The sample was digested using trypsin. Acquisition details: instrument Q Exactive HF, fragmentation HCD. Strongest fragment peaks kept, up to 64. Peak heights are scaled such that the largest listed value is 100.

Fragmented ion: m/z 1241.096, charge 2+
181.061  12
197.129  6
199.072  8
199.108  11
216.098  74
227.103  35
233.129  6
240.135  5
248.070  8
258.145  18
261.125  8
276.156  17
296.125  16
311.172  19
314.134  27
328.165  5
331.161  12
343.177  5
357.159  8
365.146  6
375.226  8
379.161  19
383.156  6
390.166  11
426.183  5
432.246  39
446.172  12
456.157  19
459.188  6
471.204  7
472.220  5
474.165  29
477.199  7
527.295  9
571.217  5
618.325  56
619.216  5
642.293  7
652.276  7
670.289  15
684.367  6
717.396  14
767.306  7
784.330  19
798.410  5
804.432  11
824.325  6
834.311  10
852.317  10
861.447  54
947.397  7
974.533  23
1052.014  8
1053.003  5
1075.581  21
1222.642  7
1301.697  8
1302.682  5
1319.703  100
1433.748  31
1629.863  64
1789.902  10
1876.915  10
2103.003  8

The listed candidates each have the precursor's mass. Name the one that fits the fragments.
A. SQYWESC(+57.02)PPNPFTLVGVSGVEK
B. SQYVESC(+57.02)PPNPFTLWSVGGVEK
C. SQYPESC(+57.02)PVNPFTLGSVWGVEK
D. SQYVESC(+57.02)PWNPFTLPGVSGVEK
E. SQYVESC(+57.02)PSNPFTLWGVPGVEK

Which one? C, SQYPESC(+57.02)PVNPFTLGSVWGVEK.

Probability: 99%
Annotated peaks: 276.156 = y2; 375.226 = y3; 432.246 = y4; 618.325 = y5; 717.396 = y6; 804.432 = y7; 861.447 = y8; 974.533 = y9; 1075.581 = y10; 1222.642 = y11; 1319.703 = y12; 1433.748 = y13; 1629.863 = y15; 1789.902 = y16; 1876.915 = y17; 2103.003 = y19; 1052.014 = y19^2; 216.098 = b2; 379.161 = b3; 852.317 = b7; 258.145 = y2-H2O; 1301.697 = y12-H2O; 1302.682 = y12-NH3; 199.072 = b2-NH3; 459.188 = b4-NH3; 834.311 = b7-H2O; 824.325 = a7; 197.129 = int. PV; 199.108 = int. PE-CO; 227.103 = int. PE; 233.129 = int. YP-CO; 248.070 = int. SC(+57.02); 261.125 = int. YP; 296.125 = int. PES-H2O; 311.172 = int. PVN; 314.134 = int. PES; 343.177 = int. VWG; 357.159 = int. C(+57.02)PV; 390.166 = int. YPE; 471.204 = int. C(+57.02)PVN; 472.220 = int. WGVE; 474.165 = int. PESC(+57.02); 477.199 = int. YPES; 571.217 = int. PESC(+57.02)P; 670.289 = int. PESC(+57.02)PV